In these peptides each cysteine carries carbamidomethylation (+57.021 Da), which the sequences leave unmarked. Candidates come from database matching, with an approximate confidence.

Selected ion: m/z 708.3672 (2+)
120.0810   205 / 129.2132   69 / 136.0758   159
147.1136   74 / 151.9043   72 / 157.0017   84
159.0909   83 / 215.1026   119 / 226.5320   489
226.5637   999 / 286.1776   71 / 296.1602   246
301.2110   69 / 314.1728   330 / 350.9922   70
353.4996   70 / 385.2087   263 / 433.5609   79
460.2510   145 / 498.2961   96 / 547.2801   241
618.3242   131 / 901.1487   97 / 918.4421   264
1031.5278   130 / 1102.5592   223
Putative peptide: (+42.01)-ATVALNWASPSTR
Estimated probability: 99%
Theoretical neutral mass: 1414.7205 Da; Explained intensity: 48%; Backbone bonds with an ion: 7 of 12; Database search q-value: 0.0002; Measured neutral mass: 1414.720 Da
Fragment annotation:
120.0810   205 <?> / 129.2132   69 <?> / 136.0758   159 <?>
147.1136   74 <?> / 151.9043   72 <?> / 157.0017   84 <?>
159.0909   83 <imm. W> / 215.1026   119 <b2> / 226.5320   489 <?>
226.5637   999 <?> / 286.1776   71 <a3> / 296.1602   246 <b3-H2O>
301.2110   69 <?> / 314.1728   330 <b3> / 350.9922   70 <?>
353.4996   70 <?> / 385.2087   263 <b4> / 433.5609   79 <?>
460.2510   145 <y4> / 498.2961   96 <b5> / 547.2801   241 <y5>
618.3242   131 <y6> / 901.1487   97 <?> / 918.4421   264 <y8>
1031.5278   130 <y9> / 1102.5592   223 <y10>

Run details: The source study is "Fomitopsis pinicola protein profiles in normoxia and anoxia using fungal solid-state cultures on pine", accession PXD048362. Derived from Fomitopsis pinicola. For digestion, trypsin was used. Instrument = Orbitrap Exploris 480.